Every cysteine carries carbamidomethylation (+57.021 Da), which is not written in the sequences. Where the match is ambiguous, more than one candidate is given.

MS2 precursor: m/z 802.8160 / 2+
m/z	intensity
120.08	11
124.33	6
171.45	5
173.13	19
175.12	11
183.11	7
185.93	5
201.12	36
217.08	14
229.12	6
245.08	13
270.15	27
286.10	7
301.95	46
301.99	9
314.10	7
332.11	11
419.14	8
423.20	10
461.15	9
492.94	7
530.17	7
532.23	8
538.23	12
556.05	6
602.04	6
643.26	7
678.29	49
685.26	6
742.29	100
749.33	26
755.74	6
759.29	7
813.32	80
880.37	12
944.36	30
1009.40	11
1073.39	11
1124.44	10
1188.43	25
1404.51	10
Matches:
1. ISSEDEMAGM[Oxidation]DM[Oxidation]TR, high
Mods: oxidation on M10 and oxidation on M12
Formula: C60H101N17O28S3
Calculated monoisotopic mass: 1603.6164 Da
Error: +0.6 ppm
Explained intensity: 79%
Cleavages seen: 10 of 13
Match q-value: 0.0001
Protein: Ammonium transporter 1 member 1 (AMT1-1, P54144)
Position in protein: 448-461
Organism: Arabidopsis thaliana
Measured neutral mass: 1603.617 Da
Order not fixed by the main ion series: I1-S2, S3-E4, M12-T13
Peak identities:
| m/z | ion |
|---|---|
| 175.12 | y1 |
| 423.20 | y3 |
| 538.23 | y4 |
| 685.26 | y5 |
| 742.29 | y6 |
| 813.32 | y7 |
| 944.36 | y8 |
| 1188.43 | y10 |
| 1404.51 | y12 |
| 201.12 | b2 |
| 532.23 | b5 |
| 678.29 | y6-CH4SO |
| 749.33 | y7-CH4SO |
| 880.37 | y8-CH4SO |
| 1009.40 | y9-CH4SO |
| 1124.44 | y10-CH4SO |
| 183.11 | b2-H2O |
| 270.15 | b3-H2O |
| 643.26 | b6-H2O |
| 173.13 | a2 |
| 217.08 | internal-SE |
| 245.08 | internal-ED |
| 314.10 | internal-SED-H2O |
| 332.11 | internal-SED |
| 419.14 | internal-SSED |
| 461.15 | internal-SEDE |

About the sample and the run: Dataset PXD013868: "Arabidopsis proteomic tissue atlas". Sampled organism(s): Arabidopsis thaliana. Sample conditions: strain: Columbia-0; genotype: wild type. Digest: trypsin. The fragmentation method was HCD, and the measurements were made on Q Exactive HF.